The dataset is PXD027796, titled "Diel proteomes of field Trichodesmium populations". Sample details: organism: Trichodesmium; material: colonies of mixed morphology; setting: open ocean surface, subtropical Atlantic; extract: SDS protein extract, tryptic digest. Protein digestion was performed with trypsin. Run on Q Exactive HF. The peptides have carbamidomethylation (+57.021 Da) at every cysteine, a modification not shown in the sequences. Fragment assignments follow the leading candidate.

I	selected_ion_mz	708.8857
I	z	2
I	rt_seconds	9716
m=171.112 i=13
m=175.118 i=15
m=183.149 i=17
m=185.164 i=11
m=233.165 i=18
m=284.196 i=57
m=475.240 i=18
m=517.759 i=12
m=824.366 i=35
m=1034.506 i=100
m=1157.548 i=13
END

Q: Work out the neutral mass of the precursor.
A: Applying (m/z − 1.00728) × 2 yields 1415.757 Da.

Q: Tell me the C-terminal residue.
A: The residue is arginine (R).

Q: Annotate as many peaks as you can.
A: 175.118 (y1); 475.240 (y3); 824.366 (y6); 1034.506 (y8); 517.759 (y8^2+); 171.112 (b2); 284.196 (b3)

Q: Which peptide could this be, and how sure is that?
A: {"GLIVPIFSDYHR": "firm, 99%"}

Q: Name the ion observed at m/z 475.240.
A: m/z 475.240 represents y3, namely the last 3 residues (YHR), charge 1+.

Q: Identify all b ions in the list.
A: b2 and b3.

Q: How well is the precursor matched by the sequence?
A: With a calculated m/z of 708.8853, the error comes to +0.5 ppm.

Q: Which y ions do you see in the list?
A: y1, y3, y6 and y8.